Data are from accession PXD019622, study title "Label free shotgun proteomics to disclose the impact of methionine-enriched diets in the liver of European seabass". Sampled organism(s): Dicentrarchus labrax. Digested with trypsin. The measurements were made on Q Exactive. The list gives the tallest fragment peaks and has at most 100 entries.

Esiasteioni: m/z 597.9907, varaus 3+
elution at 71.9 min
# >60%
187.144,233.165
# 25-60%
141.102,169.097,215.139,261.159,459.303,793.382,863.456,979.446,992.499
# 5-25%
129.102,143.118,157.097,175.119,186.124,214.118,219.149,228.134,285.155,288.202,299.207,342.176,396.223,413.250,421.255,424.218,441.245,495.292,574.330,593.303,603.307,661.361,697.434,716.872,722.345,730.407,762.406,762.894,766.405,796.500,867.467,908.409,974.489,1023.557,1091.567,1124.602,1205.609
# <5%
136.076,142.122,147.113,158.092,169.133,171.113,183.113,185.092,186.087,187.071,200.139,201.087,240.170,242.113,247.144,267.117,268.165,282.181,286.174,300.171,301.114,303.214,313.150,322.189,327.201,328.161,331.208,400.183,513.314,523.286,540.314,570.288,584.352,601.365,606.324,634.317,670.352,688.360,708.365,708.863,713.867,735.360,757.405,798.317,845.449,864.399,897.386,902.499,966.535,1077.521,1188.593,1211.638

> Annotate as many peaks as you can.
- 147.113: y1 +K
- 303.214: y2 +R
- 459.303: y4 +GV
- 574.330: y5 +D
- 661.361: y6 +S
- 762.406: y7 +T
- 863.456: y8 +T
- 992.499: y9 +E
- 1091.567: y10 +V
- 1205.609: y11 +N
- 603.307: y11^2+
- 688.360: y13^2+ +GL
- 716.872: y14^2+ +G
- 766.405: y15^2+ +V
- 261.159: b2 +LF
- 129.102: y1-18
- 845.449: y8-18
- 974.489: y9-18
- 1188.593: y11-17
- 708.365: y14-17^2+
- 757.405: y15-18^2+
- 233.165: a2
- 214.118: int. VGG
- 228.134: int. GGL
- 285.155: int. GLN
- 327.201: int. LNV
- 342.176: int. GGLN
- 708.863: y14-17^2+ isotope

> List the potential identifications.
1) LFVGGLNVETTSDGVRK (prob. 0.99)

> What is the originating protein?
RRM domain-containing protein (A0A8C4DCL0), residues 10 to 26.

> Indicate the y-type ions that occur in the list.
y1, y2, y4, y5, y6, y7, y8, y9, y10, y11, y13, y14 and y15.